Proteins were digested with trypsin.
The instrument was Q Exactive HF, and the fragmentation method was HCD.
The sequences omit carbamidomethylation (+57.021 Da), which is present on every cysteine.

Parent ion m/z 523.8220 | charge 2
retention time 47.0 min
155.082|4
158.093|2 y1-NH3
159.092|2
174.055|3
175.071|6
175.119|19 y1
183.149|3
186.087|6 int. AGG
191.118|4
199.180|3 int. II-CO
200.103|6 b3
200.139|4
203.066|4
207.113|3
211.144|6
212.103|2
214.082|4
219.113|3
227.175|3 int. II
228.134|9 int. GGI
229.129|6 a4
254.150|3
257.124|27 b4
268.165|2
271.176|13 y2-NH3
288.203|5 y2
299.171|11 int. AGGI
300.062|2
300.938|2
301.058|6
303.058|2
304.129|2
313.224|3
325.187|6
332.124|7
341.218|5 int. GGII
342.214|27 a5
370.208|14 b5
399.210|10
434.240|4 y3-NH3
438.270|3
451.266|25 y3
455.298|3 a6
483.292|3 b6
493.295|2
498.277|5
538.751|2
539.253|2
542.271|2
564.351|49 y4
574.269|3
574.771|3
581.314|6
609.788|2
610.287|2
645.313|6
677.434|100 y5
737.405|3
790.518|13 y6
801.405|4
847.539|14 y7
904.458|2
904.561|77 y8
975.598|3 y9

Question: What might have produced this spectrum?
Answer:
1. AAGGIIIYLR (confidence 0.99)